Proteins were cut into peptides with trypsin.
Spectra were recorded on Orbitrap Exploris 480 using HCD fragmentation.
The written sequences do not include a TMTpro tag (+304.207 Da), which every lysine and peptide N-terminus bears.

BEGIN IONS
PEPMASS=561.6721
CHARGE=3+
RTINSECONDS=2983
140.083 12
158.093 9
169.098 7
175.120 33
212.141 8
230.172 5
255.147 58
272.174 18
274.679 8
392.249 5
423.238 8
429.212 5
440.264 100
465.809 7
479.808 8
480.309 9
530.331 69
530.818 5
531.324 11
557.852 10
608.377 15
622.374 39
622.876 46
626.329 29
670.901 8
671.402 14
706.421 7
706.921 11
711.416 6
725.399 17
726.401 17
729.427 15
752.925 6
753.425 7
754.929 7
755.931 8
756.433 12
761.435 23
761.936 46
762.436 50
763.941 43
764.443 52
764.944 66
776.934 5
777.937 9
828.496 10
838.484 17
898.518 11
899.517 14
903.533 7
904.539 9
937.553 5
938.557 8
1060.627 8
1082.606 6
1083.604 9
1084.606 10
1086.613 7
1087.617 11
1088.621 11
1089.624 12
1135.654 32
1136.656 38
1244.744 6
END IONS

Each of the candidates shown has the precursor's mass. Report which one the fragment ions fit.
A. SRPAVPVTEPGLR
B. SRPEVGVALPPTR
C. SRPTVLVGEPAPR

Best fit: C
How many b and y ions does each candidate match? 5 for A, 5 for B and 15 for C.

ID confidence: high, 99%
Fragment matches: y1-17 (158.093) | int. PA (169.098) | y1 (175.120) | y2-17 (255.147) | y2 (272.174) | b2^2 (274.679) | b1 (392.249) | y4-17 (423.238) | y4 (440.264) | b6^2 (479.808) | b6^2 isotope (480.309) | b2-17 (531.324) | b8^2 (557.852) | b9^2 (622.374) | b9^2 isotope (622.876) | y6 (626.329) | b10^2 (670.901) | b11^2 (706.421) | b11^2 isotope (706.921) | y7 (725.399) | b4-17 (729.427) | b5-17 (828.496) | y8 (838.484) | y9 (937.553) | y11 (1135.654) | y11 isotope (1136.656)